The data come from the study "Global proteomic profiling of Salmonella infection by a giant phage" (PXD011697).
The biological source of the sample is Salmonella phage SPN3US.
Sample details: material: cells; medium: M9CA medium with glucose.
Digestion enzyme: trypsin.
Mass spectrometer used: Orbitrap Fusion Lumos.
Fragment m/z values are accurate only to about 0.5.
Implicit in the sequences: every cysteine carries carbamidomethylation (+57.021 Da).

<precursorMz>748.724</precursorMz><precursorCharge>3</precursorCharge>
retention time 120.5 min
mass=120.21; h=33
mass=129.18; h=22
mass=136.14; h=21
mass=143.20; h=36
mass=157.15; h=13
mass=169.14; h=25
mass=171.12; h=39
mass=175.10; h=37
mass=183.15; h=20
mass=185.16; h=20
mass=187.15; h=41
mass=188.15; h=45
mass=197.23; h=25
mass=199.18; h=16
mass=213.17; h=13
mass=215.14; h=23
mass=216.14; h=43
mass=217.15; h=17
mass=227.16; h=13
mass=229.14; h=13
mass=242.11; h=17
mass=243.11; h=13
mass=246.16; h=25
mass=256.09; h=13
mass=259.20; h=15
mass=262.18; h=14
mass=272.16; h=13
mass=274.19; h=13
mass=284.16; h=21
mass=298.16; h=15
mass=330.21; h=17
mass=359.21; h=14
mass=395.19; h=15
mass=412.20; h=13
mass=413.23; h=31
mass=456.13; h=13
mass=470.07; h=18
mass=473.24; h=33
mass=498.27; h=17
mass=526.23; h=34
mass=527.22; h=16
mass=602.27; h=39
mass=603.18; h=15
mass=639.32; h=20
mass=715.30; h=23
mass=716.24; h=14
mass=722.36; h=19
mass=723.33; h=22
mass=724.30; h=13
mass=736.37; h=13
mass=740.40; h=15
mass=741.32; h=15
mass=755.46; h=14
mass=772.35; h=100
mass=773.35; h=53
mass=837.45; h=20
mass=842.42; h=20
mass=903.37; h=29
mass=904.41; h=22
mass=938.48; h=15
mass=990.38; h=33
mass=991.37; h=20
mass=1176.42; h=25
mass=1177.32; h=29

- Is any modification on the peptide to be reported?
  No modifications to list.

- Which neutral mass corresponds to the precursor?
  Take the m/z, subtract 1.00728, multiply what remains by 3, and you get 2243.150 Da.

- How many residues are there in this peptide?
  Peptide length = 21 residues.

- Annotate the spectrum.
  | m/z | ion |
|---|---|
| 175.10 | y1 |
| 188.15 | a2 |
| 216.14 | b2 |
| 246.16 | y2 |
| 359.21 | y3 |
| 412.20 | b4 |
| 473.24 | y4 |
| 602.27 | y5 |
| 603.18 | y5+i |
| 715.30 | y6 |
| 716.24 | y6+i |
| 723.33 | b7-18 |
| 772.35 | y7 |
| 773.35 | y7+i |
| 903.37 | y8 |
| 904.41 | y8+i |
| 990.38 | y9 |
| 991.37 | y9+i |
| 1176.42 | y11 |

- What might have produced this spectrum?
  NTPVSELITLGESMGLENLAR - 0.99

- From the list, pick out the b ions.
  b2 and b4.

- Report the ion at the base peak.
  m/z 772.35 is y7: the last 7 residues (GLENLAR), charge 1+.

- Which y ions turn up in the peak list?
  y1, y2, y3, y4, y5, y6, y7, y8, y9 and y11.